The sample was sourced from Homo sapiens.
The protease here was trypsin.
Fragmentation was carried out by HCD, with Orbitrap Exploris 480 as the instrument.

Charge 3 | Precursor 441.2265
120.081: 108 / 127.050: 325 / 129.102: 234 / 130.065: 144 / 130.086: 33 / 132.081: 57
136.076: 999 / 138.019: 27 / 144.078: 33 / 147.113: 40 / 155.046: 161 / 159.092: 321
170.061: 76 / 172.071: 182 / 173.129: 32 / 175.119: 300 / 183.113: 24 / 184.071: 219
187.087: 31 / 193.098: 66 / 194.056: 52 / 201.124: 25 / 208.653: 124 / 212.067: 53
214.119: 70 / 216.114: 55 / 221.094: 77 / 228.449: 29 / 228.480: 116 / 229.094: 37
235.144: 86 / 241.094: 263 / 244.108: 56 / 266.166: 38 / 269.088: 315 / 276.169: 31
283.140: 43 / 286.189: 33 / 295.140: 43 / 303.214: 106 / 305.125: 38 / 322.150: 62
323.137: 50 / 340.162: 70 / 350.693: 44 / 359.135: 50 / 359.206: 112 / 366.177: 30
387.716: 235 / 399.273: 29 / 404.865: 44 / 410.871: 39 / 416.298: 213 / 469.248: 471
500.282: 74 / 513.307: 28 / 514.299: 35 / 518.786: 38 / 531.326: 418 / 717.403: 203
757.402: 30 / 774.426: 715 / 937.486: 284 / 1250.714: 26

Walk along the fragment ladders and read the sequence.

Given a precursor m/z of 441.2265 and a charge of 3+, the neutral mass equals 1320.658 Da.

y-ion ladder, read starting at the C-terminus, from H2O plus a proton (19.018):
y1 175.119: +156.101 = R
y2 303.214: +128.095 = K
y3 416.298: +113.084 = L/I
y4 531.326: +115.028 = D
y5 717.403: +186.077 = W
y6 774.426: +57.023 = G
y7 937.486: +163.060 = Y
Last y -> MH+ (whole peptide): 384.18 = an unassigned stretch

b fragments, read from the N-terminus, starting with one proton (1.007):
b2 172.071: +171.064 = a gap consistent with G + N
b3 229.094: +57.023 = G

The complement of y 937.486 lies 156.09 from b 229.094: a gap consistent with R, or G + V

The steps fix <171.064>G<156.09>YGWDLKR, where a mass stands for residues that they leave open. Leu and Ile weigh the same, so both are written L.

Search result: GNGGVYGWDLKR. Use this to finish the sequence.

171.064 = GN (calculated 171.064)
156.09 = GV (calculated 156.090)
Total: 1320.657 Da calculated, 1320.658 Da from the precursor.

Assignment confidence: high
Ions assigned: {"y1": 175.119, "y2": 303.214, "y3": 416.298, "y3++": 208.653, "y4": 531.326, "y4++": 266.166, "y5": 717.403, "y5++": 359.206, "y6": 774.426, "y6++": 387.716, "y7": 937.486, "y7++": 469.248, "y8++": 518.786, "b2": 172.071, "b3": 229.094, "y2-NH3": 286.189, "y3-NH3": 399.273, "y4-NH3": 514.299, "y5-NH3++": 350.693, "y6-NH3": 757.402, "b2-NH3": 155.046, "b3-NH3": 212.067, "b4-NH3": 269.088, "a2": 144.078, "int. YG-CO": 193.098, "int. GGV": 214.119, "int. GW-CO": 216.114, "int. YG": 221.094, "int. GW": 244.108, "int. GWD": 359.135, "immonium Y": 136.076, "immonium W": 159.092}